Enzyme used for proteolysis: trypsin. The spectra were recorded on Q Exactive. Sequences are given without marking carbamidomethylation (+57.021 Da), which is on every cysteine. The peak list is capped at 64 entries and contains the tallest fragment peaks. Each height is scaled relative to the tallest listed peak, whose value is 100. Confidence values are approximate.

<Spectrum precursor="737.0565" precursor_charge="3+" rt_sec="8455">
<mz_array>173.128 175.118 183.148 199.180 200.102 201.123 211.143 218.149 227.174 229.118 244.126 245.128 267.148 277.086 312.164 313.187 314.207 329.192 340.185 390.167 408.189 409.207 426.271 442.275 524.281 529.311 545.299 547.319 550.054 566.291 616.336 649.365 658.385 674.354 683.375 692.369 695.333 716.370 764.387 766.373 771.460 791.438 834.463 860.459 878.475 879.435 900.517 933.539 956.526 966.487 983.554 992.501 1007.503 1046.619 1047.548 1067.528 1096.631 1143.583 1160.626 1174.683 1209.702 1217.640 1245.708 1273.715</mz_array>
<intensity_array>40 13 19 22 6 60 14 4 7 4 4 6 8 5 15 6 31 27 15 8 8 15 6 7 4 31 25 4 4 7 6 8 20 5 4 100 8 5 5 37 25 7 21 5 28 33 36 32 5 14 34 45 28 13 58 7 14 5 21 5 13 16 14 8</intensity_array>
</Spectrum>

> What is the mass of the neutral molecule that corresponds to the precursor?
Computed: 2208.148 Da. Method: (m/z − 1.00728) × 3.

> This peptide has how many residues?
Residue count: 19.

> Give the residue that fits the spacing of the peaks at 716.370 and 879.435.
Difference 163.065, in line with tyrosine (Y) (residue mass 163.063).

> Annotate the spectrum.
| m/z | ion |
|---|---|
| 175.12 | y_1+ |
| 183.15 | internal-LP-CO |
| 201.12 | a_2+ |
| 211.14 | internal-LP |
| 229.12 | b_2+ |
| 244.13 | internal-DK |
| 245.13 | internal-PF |
| 312.16 | y_3-NH3+ |
| 329.19 | y_3+ |
| 340.19 | internal-PIE |
| 408.19 | internal-PFY |
| 442.28 | y_4+ |
| 529.31 | y_5+ |
| 674.35 | y_6-H2O+ |
| 692.37 | y_6+ |
| 716.37 | b_6+ |
| 791.44 | y_7+ |
| 860.46 | y_8-H2O+ |
| 878.48 | y_8+ |
| 879.44 | b_7+ |
| 992.50 | b_8+ |
| 1007.50 | y_9+ |
| 1047.55 | y_18++ |
| 1217.64 | y_11+ |

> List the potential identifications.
{"DLDKPFYLPIESVYSIPGR": "near certain, 99%"}
Likely interfering peptide: TVLIM(+15.99)ELINNVAK/2 at m/z 737.42, with y_2+ 218.15, b_3+ 314.21, y_5+ 545.30, y_6+ 658.39, y_8+ 900.52, y_10+ 1160.63, y_11+ 1273.72